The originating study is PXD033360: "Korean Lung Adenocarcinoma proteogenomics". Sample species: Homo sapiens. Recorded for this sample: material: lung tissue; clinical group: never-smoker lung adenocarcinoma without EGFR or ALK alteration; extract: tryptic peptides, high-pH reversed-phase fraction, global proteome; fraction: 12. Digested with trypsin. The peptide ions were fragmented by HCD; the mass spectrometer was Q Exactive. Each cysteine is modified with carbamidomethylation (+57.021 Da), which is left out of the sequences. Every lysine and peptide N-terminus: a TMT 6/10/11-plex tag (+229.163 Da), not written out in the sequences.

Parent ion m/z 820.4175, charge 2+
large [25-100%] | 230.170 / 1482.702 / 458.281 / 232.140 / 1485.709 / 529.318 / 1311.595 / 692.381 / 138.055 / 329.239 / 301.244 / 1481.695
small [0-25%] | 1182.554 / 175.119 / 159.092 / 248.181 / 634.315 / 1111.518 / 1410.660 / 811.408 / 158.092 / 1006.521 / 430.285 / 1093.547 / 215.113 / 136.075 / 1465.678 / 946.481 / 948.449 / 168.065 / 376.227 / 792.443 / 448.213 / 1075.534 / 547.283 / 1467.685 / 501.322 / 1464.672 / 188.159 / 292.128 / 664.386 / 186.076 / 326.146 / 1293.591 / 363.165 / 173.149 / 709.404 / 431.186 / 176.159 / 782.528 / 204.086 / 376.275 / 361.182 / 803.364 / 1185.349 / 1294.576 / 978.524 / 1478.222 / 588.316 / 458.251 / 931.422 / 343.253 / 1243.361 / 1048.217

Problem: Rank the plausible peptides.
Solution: VEAYQWSVSEGR - secure, 99%

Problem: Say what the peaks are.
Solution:
136.08 immonium Y
158.09 y1-NH3
159.09 immonium W
175.12 y1
215.11 y2-NH3
230.17 cleaved tag
232.14 y2
292.13 int YQ
301.24 a1
329.24 b1
361.18 y3
363.17 int AYQ
430.29 a2
431.19 y4-NH3
448.21 y4
458.28 b2
501.32 a3
529.32 b3
547.28 y5
634.32 y6
664.39 a4
692.38 b4
803.36 y7-NH3
811.41 prec-H2O^2
931.42 y8-NH3
948.45 y8
978.52 a6
1006.52 b6
1075.53 b7-H2O
1093.55 b7
1111.52 y9
1182.55 y10
1293.59 y11-H2O
1294.58 y11-NH3
1311.60 y11